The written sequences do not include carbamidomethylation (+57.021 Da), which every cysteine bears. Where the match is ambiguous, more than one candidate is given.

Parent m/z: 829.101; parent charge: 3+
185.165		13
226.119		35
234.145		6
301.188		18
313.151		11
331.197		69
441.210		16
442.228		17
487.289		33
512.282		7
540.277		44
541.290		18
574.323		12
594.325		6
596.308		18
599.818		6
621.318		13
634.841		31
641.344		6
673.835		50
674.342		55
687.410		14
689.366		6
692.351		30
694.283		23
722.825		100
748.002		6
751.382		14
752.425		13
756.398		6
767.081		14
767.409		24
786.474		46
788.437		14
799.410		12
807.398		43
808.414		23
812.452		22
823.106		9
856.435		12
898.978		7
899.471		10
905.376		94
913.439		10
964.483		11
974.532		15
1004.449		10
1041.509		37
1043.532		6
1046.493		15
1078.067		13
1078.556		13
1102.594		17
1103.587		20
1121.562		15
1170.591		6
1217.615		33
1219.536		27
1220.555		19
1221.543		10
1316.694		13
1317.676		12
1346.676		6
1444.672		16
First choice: ADGRAGLGTGGQKVN(+0.98)GASVVMVQPSK (almost certain)
Mods: deamidation on N15; Explained intensity: 33%; Backbone bonds with an ion: 16 of 25; From protein: Zinc finger protein 687 (ZNF687, Q8N1G0); Protein positions: 452-477; Measured neutral mass: 2484.281 Da
Matched peaks:
185.165		13 ?
226.119		35 ?
234.145		6 y(2)
301.188		18 ?
313.151		11 int QPS
331.197		69 y(3)
441.210		16 ?
442.228		17 y(4)-NH3
487.289		33 ?
512.282		7 ?
540.277		44 ?
541.290		18 y(5)-NH3
574.323		12 ?
594.325		6 ?
596.308		18 ?
599.818		6 ?
621.318		13 ?
634.841		31 b(14) 2+
641.344		6 b(7)
673.835		50 ?
674.342		55 ?
687.410		14 ?
689.366		6 y(6)
692.351		30 b(15) 2+
694.283		23 ?
722.825		100 ?
748.002		6 ?
751.382		14 ?
752.425		13 ?
756.398		6 ?
767.081		14 y(24) 3+
767.409		24 y(24) 3+ M+1
786.474		46 ?
788.437		14 y(7)
799.410		12 b(9)
807.398		43 ?
808.414		23 ?
812.452		22 ?
823.106		9 prec-H2O 3+
856.435		12 b(10)
898.978		7 b(20) 2+
899.471		10 ?
905.376		94 ?
913.439		10 b(11)
964.483		11 b(21) 2+
974.532		15 y(9)
1004.449		10 ?
1041.509		37 b(12)
1043.532		6 y(22) 2+
1046.493		15 ?
1078.067		13 b(23) 2+
1078.556		13 ?
1102.594		17 y(11)
1103.587		20 ?
1121.562		15 ?
1170.591		6 ?
1217.615		33 y(12)
1219.536		27 ?
1220.555		19 ?
1221.543		10 ?
1316.694		13 y(13)
1317.676		12 ?
1346.676		6 ?
1444.672		16 ?

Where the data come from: The biological source of the sample is Homo sapiens. Recorded for this sample: strain: U2OS; treatment: hydroxyurea; time: 24 h; extract: His10-SUMO-2 conjugate purification (denaturing). Digest: trypsin. Fragmentation was carried out by HCD.